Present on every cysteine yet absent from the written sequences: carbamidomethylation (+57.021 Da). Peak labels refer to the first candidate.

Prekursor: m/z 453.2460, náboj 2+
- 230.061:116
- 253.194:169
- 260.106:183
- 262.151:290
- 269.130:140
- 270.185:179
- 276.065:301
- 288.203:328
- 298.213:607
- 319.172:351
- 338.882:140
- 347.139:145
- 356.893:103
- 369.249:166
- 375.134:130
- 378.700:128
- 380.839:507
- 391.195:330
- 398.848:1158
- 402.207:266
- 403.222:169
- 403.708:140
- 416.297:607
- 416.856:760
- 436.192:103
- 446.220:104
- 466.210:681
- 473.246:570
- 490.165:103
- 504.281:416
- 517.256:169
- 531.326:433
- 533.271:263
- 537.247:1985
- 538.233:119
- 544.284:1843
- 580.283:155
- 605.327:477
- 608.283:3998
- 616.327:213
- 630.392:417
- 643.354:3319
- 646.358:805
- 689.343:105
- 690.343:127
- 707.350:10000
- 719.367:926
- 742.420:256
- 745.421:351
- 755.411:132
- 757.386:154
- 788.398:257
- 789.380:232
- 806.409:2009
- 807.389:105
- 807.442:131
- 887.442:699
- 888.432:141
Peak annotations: 262.151 y2 +SR, 319.172 y3 +G, 466.210 y4 +M[Oxidation], 537.247 y5 +A, 269.130 y5²⁺, 608.283 y6 +A, 707.350 y7 +V, 806.409 y8 +V, 403.708 y8²⁺, 298.213 b3 +VVV, 369.249 b4 +A, 402.207 y4-CH4SO, 473.246 y5-CH4SO, 544.284 y6-CH4SO, 643.354 y7-CH4SO, 689.343 y7-H2O, 742.420 y8-CH4SO, 347.139 internal AAM[Oxidation]G
Putative peptide: VVVAAM[Oxidation]GSR (high, 99%)
PTMs: oxidation on M6
Intensity explained: 69%
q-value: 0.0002

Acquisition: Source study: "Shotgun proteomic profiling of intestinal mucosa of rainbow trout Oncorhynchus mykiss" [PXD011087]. Species sampled: Oncorhynchus mykiss. Experimental condition: material: posterior intestinal mucosa; treatment: mock exposure (sterile tryptic soya broth); time: 3 days post exposure; extract: FASP tryptic digest. Proteins were subjected to digestion with trypsin. The spectra were recorded on TripleTOF 5600.